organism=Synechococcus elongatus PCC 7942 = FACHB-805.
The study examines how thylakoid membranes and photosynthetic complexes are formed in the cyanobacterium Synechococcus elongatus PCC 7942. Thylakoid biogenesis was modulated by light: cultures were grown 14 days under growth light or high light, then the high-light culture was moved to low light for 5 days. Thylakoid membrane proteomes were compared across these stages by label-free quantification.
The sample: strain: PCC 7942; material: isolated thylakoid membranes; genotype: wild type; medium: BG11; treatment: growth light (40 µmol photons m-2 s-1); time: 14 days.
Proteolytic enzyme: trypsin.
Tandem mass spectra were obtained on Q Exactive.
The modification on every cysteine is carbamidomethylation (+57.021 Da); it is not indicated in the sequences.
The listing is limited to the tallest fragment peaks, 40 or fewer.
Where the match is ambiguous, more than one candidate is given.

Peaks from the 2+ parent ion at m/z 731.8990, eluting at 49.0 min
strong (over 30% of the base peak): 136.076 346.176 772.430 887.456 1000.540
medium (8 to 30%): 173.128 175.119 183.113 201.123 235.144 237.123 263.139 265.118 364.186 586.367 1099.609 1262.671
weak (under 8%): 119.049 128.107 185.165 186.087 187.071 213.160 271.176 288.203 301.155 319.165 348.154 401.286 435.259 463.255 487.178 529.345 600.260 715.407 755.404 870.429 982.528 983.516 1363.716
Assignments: y1 175.119, y2 288.203, y3 401.286, y4 529.345, y5 586.367, y6 715.407, y7 772.430, y8 887.456, y9 1000.540, y10 1099.609, y11 1262.671, y12 1363.716, b2 201.123, b3 364.186, b4 463.255, y2-NH3 271.176, y7-NH3 755.404, y8-NH3 870.429, y9-H2O 982.528, y9-NH3 983.516, b2-H2O 183.113, b3-H2O 346.176, a2 173.128, a4 435.259, internal-VI-CO 185.165, internal-GQ 186.087, internal-GE 187.071, internal-VI 213.160, internal-YV-CO 235.144, internal-TY-CO 237.123, internal-YV 263.139, internal-TY 265.118, imm(Y) 136.076
Peptide matches:
1. VTYVIDGEGQIIR [0.99]
Share of listed intensity explained: 96% | Source protein: thioredoxin-dependent peroxiredoxin (Synpcc7942_2180, Q31L59) | Species: Synechococcus elongatus